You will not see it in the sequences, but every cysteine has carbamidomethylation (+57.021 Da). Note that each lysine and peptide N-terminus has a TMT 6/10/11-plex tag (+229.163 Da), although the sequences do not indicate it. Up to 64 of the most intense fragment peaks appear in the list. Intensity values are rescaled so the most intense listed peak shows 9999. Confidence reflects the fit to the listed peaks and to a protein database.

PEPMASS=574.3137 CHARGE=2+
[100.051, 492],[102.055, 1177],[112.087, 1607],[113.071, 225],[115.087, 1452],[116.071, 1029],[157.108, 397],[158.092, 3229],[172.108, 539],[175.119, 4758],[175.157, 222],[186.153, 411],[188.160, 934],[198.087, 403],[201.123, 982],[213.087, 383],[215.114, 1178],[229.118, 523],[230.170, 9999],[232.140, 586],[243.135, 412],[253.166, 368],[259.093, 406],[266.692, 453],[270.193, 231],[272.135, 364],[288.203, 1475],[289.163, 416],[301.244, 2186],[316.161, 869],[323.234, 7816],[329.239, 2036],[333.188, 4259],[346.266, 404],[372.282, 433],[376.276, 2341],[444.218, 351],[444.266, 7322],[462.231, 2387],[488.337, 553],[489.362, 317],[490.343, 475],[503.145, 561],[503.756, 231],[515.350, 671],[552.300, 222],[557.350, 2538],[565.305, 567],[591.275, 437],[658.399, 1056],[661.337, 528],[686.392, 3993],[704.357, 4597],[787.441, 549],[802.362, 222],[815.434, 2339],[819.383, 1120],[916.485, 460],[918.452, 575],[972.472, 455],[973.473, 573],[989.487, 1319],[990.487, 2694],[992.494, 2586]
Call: VDLEETGR
Est. probability: 99%
Close rivals: -
Mods: only the fixed ones; Molecular formula: C45[13C]4H83N12[15N]O18; Theoretical neutral mass: 1146.6084 Da; Bonds covered: 7 of 7; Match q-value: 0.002; Source protein: ATP synthase F(1) complex subunit alpha, mitochondrial (Atp5f1a, Q03265); Position in protein: 66-73; Measured neutral mass: 1146.613 Da; Termini: one end was not made by the enzyme; Order taken from the database: none
Ions assigned:
m/z 102.06: immonium E
m/z 112.09: immonium R-17
m/z 157.11: y1-18
m/z 158.09: y1-17
m/z 175.12: y1
m/z 201.12: int DL-28
m/z 215.11: y2-17
m/z 229.12: int DL
m/z 230.17: cleaved tag
m/z 232.14: y2
m/z 243.14: int LE
m/z 259.09: int EE
m/z 301.24: a1
m/z 316.16: y3-17
m/z 329.24: b1
m/z 333.19: y3
m/z 444.22: y4-18
m/z 444.27: b2
m/z 462.23: y4
m/z 557.35: b3
m/z 565.31: parent-18^2
m/z 591.28: y5
m/z 658.40: a4
m/z 686.39: b4
m/z 704.36: y6
m/z 787.44: a5
m/z 802.36: y7-17
m/z 815.43: b5
m/z 819.38: y7
m/z 916.49: b6

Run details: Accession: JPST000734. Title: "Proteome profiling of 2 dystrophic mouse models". Organism of origin: Mus musculus. Sample details: strain: C57BL/6 background; material: tibialis anterior muscle; health: mixed: healthy and Duchenne muscular dystrophy models; time: 16 weeks of age; multiplexed genotypes: wild type, mdx, mdx52 (3 mice each); fraction: IEF fraction 22. Protease used: trypsin. Data were collected with HCD fragmentation on Q Exactive.